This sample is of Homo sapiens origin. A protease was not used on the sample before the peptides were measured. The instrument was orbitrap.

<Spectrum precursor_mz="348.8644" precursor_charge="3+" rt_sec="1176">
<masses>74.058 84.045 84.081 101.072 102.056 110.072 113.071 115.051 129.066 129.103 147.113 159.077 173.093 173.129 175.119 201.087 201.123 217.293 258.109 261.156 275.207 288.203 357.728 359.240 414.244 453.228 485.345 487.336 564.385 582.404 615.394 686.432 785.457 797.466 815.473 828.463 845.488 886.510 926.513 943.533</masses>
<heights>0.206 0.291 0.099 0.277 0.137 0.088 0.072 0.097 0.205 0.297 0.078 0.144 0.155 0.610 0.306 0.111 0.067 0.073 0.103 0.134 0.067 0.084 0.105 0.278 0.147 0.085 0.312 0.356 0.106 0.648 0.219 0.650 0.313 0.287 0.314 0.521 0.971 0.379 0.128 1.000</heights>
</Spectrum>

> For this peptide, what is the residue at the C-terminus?
It is arginine (R).

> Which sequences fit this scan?
  TGAEAQKALR [very strong, 99%]

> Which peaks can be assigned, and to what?
imm E-18 at 84.045 | imm K-17 at 84.081 | imm Q at 101.072 | imm E at 102.056 | b2 at 159.077 | y1 at 175.119 | int GAE at 258.109 | y2 at 288.203 | y3 at 359.240 | y4 at 487.336 | y5 at 615.394 | y6 at 686.432 | y7-18 at 797.466 | y7 at 815.473 | y8 at 886.510 | y9-17 at 926.513 | y9 at 943.533

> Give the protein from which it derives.
Alanine--tRNA ligase, cytoplasmic (AARS1, P49588), residues 756 to 765.

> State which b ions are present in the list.
b2.

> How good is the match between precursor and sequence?
Calculation gives m/z 348.8647, hence an error of -0.9 ppm.